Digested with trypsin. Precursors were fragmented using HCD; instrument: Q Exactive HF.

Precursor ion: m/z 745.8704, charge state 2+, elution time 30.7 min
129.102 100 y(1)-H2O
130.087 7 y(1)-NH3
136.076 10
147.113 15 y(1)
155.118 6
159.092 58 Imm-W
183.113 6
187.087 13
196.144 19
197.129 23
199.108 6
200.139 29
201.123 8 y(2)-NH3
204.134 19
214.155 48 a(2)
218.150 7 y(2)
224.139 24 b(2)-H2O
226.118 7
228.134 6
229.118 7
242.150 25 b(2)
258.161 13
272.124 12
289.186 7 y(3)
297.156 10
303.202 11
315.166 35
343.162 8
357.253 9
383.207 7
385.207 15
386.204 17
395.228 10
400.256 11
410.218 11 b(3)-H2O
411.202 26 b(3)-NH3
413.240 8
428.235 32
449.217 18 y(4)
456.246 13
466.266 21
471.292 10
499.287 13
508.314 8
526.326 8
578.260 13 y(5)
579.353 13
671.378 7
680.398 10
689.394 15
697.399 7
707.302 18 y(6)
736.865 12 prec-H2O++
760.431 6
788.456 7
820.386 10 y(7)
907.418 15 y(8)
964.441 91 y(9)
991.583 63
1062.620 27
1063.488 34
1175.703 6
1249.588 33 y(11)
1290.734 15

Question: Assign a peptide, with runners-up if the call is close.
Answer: {"QLWVGSIEEC(cam)AAK": "99%"}
Probably mixed in: AKDIAPTLTLYVGK (2+, m/z 745.44): b(2) 200.14, y(2) 204.13, y(3) 303.20, b(3) 315.17, y(4) 466.27, b(5) 499.29, y(5) 579.35, y(6) 680.40, y(9) 991.58, y(10) 1062.62, y(11) 1175.70, y(12) 1290.73